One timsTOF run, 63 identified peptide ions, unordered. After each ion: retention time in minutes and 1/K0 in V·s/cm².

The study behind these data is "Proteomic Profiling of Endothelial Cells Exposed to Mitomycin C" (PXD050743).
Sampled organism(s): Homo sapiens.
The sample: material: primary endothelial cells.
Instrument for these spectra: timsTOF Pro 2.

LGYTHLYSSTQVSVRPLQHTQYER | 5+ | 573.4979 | 26.6 min | 0.903
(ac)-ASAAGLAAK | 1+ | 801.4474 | 6.1 min | 1.008
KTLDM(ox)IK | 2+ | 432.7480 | 8.0 min | 0.790
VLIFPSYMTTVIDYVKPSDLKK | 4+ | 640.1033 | 59.9 min | 0.890
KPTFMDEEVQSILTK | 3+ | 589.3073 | 43.6 min | 0.778
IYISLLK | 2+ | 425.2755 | 39.9 min | 0.787
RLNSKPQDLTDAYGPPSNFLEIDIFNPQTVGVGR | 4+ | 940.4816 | 59.0 min | 1.064
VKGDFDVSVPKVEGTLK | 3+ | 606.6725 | 30.9 min | 0.906
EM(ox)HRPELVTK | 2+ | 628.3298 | 15.9 min | 0.951
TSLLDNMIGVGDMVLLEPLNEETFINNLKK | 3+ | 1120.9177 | 63.9 min | 1.100
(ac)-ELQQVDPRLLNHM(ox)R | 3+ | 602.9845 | 35.1 min | 0.809
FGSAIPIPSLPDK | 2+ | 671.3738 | 47.5 min | 0.949
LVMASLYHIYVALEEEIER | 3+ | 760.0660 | 62.9 min | 0.997
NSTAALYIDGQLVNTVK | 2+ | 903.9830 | 41.4 min | 1.187
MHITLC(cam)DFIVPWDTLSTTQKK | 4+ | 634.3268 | 58.7 min | 0.897
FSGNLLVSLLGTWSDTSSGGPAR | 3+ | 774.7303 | 62.9 min | 0.959
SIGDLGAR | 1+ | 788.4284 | 26.8 min | 1.074
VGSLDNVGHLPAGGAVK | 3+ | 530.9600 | 23.8 min | 0.816
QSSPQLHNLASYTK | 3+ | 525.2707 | 17.9 min | 0.745
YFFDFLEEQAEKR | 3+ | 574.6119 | 52.5 min | 0.855
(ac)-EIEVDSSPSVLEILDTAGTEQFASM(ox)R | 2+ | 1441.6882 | 57.2 min | 1.500
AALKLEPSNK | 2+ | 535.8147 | 11.7 min | 0.865
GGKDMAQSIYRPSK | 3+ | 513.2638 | 11.1 min | 0.828
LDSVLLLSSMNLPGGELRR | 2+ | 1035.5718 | 54.7 min | 1.262
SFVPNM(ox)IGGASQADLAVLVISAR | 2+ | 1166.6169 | 58.7 min | 1.306
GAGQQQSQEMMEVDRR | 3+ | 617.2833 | 12.2 min | 0.865
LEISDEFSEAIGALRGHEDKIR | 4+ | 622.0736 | 51.1 min | 0.884
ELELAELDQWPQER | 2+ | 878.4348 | 49.8 min | 1.096
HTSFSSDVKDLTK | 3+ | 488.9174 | 15.7 min | 0.804
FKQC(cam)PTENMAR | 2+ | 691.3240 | 9.2 min | 0.986
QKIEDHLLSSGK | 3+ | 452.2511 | 12.0 min | 0.783
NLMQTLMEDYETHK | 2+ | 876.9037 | 50.7 min | 1.097
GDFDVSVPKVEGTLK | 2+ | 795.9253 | 35.3 min | 1.072
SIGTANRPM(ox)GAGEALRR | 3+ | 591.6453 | 9.9 min | 0.890
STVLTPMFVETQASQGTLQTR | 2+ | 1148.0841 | 47.0 min | 1.247
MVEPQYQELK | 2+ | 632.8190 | 20.2 min | 0.942
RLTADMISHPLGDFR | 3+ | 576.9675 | 34.4 min | 0.898
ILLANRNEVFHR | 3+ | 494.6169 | 20.1 min | 0.776
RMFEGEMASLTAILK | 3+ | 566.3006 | 53.2 min | 0.854
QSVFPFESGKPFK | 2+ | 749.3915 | 36.3 min | 1.037
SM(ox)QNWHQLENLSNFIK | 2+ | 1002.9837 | 46.4 min | 1.149
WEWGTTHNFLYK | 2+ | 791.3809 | 39.5 min | 1.073
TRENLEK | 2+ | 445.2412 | 4.1 min | 0.780
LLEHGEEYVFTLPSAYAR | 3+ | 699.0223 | 46.6 min | 1.000
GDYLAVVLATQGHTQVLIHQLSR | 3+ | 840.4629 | 54.3 min | 1.066
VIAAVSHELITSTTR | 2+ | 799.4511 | 26.0 min | 1.093
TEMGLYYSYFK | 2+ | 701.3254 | 42.6 min | 1.005
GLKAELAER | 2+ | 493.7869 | 11.4 min | 0.840
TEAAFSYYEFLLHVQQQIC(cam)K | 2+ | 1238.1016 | 60.0 min | 1.369
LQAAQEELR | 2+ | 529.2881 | 14.9 min | 0.859
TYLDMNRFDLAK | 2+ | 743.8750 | 36.1 min | 1.037
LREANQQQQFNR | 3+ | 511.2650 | 7.6 min | 0.781
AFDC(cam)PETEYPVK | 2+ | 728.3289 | 22.3 min | 1.001
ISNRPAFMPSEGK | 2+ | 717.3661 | 17.6 min | 0.992
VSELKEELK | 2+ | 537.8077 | 11.7 min | 0.891
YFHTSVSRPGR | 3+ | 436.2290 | 9.2 min | 0.768
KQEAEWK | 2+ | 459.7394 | 6.5 min | 0.800
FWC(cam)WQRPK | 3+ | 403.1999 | 25.3 min | 0.706
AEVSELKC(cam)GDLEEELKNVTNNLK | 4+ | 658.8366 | 48.2 min | 0.901
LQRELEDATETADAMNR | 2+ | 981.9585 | 21.7 min | 1.138
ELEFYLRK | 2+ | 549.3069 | 26.5 min | 0.895
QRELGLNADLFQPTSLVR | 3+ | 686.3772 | 50.4 min | 0.855
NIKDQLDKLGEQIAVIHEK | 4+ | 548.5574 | 45.3 min | 0.820